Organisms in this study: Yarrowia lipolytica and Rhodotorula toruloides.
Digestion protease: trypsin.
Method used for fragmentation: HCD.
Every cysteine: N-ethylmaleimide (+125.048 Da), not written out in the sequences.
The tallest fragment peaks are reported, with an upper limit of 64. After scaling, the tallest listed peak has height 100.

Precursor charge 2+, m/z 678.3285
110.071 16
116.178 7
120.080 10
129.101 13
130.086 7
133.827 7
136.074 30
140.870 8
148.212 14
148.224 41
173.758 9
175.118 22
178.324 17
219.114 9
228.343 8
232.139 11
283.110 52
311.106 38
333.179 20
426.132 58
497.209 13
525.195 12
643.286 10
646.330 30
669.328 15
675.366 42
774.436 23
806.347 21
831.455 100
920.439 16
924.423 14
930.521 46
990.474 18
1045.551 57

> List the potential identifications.
M(ox)YDVGVGTALADK
Estimated confidence: 0.99

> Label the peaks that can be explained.
831.455 -> y9, 426.132 -> b3, 1045.551 -> y11, 283.110 -> a2, 930.521 -> y10, 675.366 -> y7, 311.106 -> b2, 136.074 -> immonium Y, 646.330 -> p-CH4SO(2+), 774.436 -> y8, 333.179 -> y3, 669.328 -> p-H2O(2+), 497.209 -> a4, 129.101 -> y1-H2O, 525.195 -> b4, 130.086 -> y1-NH3

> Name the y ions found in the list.
y3, y7, y8, y9, y10 and y11.

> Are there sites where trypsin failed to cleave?
None were missed.

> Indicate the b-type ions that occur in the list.
b2, b3 and b4.

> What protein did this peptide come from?
Complexed with Cdc5 protein Cwf19 (FGENESH: predicted gene_15.24, A0A0K3CQB7, Rhodotorula toruloides), residues 492 to 504.